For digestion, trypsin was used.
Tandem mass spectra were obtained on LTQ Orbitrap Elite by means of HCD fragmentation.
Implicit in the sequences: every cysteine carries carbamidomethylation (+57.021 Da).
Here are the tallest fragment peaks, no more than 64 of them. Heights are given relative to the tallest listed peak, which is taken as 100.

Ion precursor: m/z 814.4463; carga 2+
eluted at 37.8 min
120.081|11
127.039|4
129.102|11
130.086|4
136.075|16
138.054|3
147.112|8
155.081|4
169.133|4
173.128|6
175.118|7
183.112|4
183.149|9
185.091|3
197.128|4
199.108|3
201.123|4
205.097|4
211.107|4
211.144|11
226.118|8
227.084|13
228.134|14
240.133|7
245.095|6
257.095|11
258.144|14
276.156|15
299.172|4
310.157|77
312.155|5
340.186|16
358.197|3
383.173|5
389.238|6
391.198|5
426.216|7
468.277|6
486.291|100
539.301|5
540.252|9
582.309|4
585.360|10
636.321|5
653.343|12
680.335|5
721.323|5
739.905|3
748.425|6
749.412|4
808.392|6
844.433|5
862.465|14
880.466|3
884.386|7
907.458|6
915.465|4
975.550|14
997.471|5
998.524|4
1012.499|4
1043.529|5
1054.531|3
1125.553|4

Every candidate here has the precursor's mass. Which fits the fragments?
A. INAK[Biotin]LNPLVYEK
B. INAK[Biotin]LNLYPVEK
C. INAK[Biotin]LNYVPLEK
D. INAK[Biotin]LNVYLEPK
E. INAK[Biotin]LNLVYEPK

INAK[Biotin]LNYVPLEK, candidate C. Match counts for b and y ions: 9 for A, 9 for B, 13 for C, 9 for D and 8 for E.

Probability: 0.90
Fragment annotation: y1 = 147.11, y2 = 276.16, y3 = 389.24, y4 = 486.29, y5 = 585.36, y6 = 748.43, y7 = 862.47, y8 = 975.55, b2 = 228.13, b3 = 299.17, b4 = 653.34, b6 = 880.47, b7 = 1043.53, y1-18 = 129.10, y1-17 = 130.09, y2-18 = 258.14, y4-18 = 468.28, b2-17 = 211.11, b4-17 = 636.32, internal VP-28 = 169.13, internal PL-28 = 183.15, internal VP = 197.13, internal PL = 211.14, internal PLE = 340.19, internal LNY = 391.20, internal AK[Biotin] = 426.22, internal AK[Biotin]L = 539.30, internal K[Biotin]LN = 582.31, imm Y = 136.08